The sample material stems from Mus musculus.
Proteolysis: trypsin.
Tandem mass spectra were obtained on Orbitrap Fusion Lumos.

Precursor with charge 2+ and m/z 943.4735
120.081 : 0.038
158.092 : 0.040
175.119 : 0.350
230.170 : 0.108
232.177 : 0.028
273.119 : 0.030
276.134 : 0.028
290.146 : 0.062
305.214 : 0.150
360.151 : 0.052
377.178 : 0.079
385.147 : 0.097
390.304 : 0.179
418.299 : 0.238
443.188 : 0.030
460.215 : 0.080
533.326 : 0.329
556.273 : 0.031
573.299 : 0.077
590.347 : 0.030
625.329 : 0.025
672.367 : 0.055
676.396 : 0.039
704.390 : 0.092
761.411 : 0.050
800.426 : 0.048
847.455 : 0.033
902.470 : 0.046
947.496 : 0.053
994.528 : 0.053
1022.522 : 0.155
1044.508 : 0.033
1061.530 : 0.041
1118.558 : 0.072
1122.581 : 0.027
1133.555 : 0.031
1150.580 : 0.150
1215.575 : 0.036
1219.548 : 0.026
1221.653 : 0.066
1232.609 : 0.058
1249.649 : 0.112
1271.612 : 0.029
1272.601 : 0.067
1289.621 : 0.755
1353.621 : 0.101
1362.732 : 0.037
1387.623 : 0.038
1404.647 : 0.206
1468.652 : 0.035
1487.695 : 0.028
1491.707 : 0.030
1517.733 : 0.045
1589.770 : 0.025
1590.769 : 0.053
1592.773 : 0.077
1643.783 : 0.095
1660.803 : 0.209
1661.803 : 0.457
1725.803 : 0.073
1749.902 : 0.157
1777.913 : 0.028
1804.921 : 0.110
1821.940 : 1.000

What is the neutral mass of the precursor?
1884.932 Da, found by subtracting 1.00728 from the m/z and multiplying the difference by 2.

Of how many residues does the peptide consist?
Length: 14 residues.

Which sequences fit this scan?
[TMTpro]-IDGNGNFQVLM[Oxidation]SDR - 0.99

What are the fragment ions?
ion	m/z
imm F	120.08
y1-NH3	158.09
y1	175.12
y2-NH3	273.12
y2	290.15
tag ion	305.21
y3-NH3	360.15
y3	377.18
a1	390.30
b1	418.30
y4-CH4SO	460.22
b2	533.33
y5-CH4SO	573.30
b3	590.35
y6-CH4SO	672.37
a4	676.40
b4	704.39
b5	761.41
y7-CH4SO	800.43
y8-CH4SO	947.50
a7	994.53
b7	1022.52
y9-CH4SO	1061.53
y10-CH4SO	1118.56
a8	1122.58
b8-NH3	1133.56
b8	1150.58
a9	1221.65
y11-CH4SO	1232.61
b9	1249.65
y12-CH4SO	1289.62
y12	1353.62
b10	1362.73
y13-CH4SO	1404.65
y13	1468.65